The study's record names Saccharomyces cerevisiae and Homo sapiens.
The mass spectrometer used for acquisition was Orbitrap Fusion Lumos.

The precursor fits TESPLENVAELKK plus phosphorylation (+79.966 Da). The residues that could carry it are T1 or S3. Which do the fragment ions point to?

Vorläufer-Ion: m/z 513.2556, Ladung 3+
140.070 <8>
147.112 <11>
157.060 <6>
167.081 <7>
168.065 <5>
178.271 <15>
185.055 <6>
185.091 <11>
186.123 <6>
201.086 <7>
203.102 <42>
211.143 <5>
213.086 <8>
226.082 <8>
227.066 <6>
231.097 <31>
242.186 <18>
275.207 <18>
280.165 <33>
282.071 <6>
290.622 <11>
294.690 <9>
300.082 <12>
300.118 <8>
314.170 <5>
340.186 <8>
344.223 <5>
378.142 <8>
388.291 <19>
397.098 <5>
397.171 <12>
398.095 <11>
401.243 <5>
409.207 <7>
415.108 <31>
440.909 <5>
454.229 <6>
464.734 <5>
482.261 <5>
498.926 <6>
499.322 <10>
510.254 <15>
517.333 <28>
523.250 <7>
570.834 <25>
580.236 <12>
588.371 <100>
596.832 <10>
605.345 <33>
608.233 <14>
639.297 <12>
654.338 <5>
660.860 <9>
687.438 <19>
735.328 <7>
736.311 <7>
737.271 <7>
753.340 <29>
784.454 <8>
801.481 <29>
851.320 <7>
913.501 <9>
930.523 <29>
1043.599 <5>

site: S3 | peptide: TES[Phospho]PLENVAELKK. Looking at b2 at 231.097 and y11++ at 654.338, the match is with S3, not with T1.

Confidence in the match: almost certain
Annotated peaks:
147.11: y1
275.21: y2
388.29: y3
517.33: y4
588.37: y5
294.69: y5++
687.44: y6
344.22: y6++
801.48: y7
401.24: y7++
930.52: y8
1043.60: y9
570.83: y10++
654.34: y11++
231.10: b2
398.10: b3
608.23: b5
737.27: b6
851.32: b7
499.32: y4-H2O
784.45: y7-NH3
913.50: y8-NH3
605.35: y11-H3PO4++
213.09: b2-H2O
300.12: b3-H3PO4
397.17: b4-H3PO4
510.25: b5-H3PO4
639.30: b6-H3PO4
753.34: b7-H3PO4
203.10: a2
580.24: a5
201.09: internal AE
211.14: internal PL
242.19: internal LK
314.17: internal AEL
340.19: internal PLE
378.14: internal S[Phospho]PL
454.23: internal PLEN